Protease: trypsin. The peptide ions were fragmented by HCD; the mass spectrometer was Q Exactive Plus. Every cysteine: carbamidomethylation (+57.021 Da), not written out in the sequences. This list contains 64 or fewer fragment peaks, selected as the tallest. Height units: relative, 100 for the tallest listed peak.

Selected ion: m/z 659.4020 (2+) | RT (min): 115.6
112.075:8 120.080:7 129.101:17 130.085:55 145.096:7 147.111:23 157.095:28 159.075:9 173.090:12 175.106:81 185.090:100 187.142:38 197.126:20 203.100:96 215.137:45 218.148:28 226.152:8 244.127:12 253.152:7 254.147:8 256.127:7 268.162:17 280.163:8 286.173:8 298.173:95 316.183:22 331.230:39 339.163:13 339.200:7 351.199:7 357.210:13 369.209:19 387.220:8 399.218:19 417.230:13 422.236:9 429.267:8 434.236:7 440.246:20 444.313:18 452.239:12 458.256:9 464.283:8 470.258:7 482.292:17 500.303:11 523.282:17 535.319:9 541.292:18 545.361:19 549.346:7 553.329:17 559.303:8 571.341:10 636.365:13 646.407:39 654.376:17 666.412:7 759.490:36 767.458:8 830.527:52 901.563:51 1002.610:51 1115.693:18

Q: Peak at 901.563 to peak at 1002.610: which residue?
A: Subtraction gives 101.047, which matches the residue mass of threonine (T) (101.048).

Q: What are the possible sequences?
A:
1. TTLTAALTTILAK 0.99

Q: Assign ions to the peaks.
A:
- 129.101: y1-H2O
- 130.085: y1-NH3
- 145.096: internal TA-CO
- 147.111: y1
- 173.090: internal TA
- 175.106: a2
- 185.090: b2-H2O
- 187.142: internal TL-CO
- 197.126: internal TL-H2O
- 203.100: b2
- 215.137: internal TL
- 218.148: y2
- 244.127: internal TAA
- 268.162: internal LTA-H2O
- 286.173: internal LTA
- 298.173: b3-H2O
- 316.183: b3
- 331.230: y3
- 357.210: internal LTAA
- 387.220: internal TLTA
- 399.218: b4-H2O
- 417.230: b4
- 429.267: internal LTTI
- 444.313: y4
- 470.258: b5-H2O
- 541.292: b6-H2O
- 545.361: y5
- 549.346: y11-H2O²⁺
- 559.303: b6
- 646.407: y6
- 654.376: b7-H2O
- 759.490: y7
- 830.527: y8
- 901.563: y9
- 1002.610: y10
- 1115.693: y11

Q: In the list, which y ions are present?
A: y1, y2, y3, y4, y5, y6, y7, y8, y9, y10 and y11.

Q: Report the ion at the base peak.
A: mz=185.090; ion=b2-H2O; description=the first 2 residues (TT), charge 1+ after loss of water

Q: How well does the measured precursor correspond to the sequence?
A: Theoretical m/z = 659.4030, thus error = -1.6 ppm.